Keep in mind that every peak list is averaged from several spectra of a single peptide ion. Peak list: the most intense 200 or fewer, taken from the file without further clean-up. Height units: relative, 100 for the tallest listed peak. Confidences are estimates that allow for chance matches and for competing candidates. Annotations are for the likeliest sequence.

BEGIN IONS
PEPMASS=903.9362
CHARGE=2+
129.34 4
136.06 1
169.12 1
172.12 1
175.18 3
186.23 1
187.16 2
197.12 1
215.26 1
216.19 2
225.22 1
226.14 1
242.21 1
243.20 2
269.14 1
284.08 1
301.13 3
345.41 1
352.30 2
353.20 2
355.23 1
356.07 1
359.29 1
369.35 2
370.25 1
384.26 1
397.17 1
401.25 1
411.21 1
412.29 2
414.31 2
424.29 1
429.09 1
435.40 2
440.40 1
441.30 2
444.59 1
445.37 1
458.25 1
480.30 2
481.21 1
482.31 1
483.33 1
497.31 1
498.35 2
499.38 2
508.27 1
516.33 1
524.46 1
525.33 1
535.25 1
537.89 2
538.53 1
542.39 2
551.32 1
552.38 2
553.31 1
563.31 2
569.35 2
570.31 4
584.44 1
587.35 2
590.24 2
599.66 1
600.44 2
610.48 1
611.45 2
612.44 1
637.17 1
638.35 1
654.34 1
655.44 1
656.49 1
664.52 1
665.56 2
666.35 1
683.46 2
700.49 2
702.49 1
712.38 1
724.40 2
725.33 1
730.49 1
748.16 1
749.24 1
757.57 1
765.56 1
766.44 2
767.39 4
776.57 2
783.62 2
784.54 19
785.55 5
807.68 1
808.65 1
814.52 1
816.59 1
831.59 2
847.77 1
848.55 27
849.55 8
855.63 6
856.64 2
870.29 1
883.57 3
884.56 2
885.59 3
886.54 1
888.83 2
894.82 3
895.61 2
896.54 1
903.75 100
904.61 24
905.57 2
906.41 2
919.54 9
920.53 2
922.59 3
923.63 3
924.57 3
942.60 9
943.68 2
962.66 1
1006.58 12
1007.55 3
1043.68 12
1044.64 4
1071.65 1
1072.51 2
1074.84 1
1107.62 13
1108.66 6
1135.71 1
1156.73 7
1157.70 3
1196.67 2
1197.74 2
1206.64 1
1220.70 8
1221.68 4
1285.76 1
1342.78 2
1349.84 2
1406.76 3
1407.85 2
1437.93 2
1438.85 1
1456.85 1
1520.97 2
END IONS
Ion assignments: 175.18 = y1, 269.14 = b3-H2O, 384.26 = b4-NH3, 401.25 = b4, 435.40 = y3, 441.30 = b5-NH3, 458.25 = b5, 563.31 = y4, 569.35 = b6-H2O, 570.31 = b6-NH3, 587.35 = b6, 664.52 = y5, 683.46 = b7-NH3, 700.49 = b7, 848.55 = y7, 849.55 = y7 iso1, 894.82 = precursor-H2O 2+, 919.54 = y8, 920.53 = y8 iso1, 1006.58 = y9, 1007.55 = y9 iso1, 1107.62 = y10, 1108.66 = y10 iso1, 1220.70 = y11, 1221.68 = y11 iso1, 1349.84 = y12, 1406.76 = y13, 1407.85 = y13 iso1
Likeliest peptide: ASQNGELTSAPSTQM(ox)IR
Certainty: 0.99
Chemical formula: C72H123N23O29S
Calculated mass: 1805.8578 Da
Explained intensity: 26%
Backbone bonds with an ion: 11 of 16
Residues whose order the peaks leave open: A1-N4, P11-S12, M15-I16

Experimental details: The sample derives from Zea mays. These are HCD spectra. MS2 resolution: low (0.5 m/z tolerance).